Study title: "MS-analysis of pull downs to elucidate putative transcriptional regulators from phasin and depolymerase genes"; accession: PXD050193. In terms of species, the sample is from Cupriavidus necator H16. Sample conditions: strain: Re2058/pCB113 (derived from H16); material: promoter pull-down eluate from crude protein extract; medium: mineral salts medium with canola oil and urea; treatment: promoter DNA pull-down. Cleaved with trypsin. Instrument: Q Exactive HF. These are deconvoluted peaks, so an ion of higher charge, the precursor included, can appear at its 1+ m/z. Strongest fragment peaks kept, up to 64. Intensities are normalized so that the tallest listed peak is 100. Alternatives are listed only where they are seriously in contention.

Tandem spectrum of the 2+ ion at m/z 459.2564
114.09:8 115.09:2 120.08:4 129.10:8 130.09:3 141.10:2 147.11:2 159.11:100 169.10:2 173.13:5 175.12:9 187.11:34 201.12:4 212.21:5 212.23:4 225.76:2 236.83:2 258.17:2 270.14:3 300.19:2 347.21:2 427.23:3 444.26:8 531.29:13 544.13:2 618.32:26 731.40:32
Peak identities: y1 (175.12), y3 (347.21), y4 (444.26), y5 (531.29), y6 (618.32), y7 (731.40), b2 (187.11), b3 (300.19), y4-NH3 (427.23), b2-H2O (169.10), a2 (159.11), LS-CO internal (173.13), LS internal (201.12), PAT internal (270.14)
Leading candidate: SVLSSPATR (secure, 99%)
Formula: C38H68N12O14
Intensity explained: 84%
Bonds covered: 6 of 8
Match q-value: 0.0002
Protein: UvrABC system protein A (uvrA2, Q0K0W6)
Protein positions: 1626-1634
Measured neutral mass: 916.498 Da
Residues whose order the peaks leave open: S1-V2, A7-T8